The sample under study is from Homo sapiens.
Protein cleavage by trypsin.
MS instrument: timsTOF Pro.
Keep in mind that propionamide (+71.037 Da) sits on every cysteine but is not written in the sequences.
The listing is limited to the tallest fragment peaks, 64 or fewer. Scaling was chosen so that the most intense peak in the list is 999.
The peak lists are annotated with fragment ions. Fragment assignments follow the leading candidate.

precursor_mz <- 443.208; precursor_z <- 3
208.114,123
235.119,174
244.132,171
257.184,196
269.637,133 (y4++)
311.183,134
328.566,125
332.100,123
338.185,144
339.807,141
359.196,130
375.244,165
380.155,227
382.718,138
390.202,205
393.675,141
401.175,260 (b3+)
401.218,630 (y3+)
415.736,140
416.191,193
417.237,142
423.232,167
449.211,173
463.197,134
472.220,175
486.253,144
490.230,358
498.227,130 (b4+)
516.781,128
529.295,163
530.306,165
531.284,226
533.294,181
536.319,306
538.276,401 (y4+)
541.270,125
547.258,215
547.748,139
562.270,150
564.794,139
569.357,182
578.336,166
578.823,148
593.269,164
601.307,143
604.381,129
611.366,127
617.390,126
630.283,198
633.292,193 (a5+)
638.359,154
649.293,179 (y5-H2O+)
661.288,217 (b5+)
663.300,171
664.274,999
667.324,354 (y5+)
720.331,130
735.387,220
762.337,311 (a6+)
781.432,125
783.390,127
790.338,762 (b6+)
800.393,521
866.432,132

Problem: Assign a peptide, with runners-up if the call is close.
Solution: ERDPYEHPER (95%)

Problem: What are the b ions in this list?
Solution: b3, b4, b5 and b6.

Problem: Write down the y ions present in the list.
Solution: y3, y4 and y5.

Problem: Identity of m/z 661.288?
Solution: mz=661.288; ion=b5+; description=the first 5 residues (ERDPY), charge 1+

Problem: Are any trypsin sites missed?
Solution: Yes; the enzyme missed 1, after R2.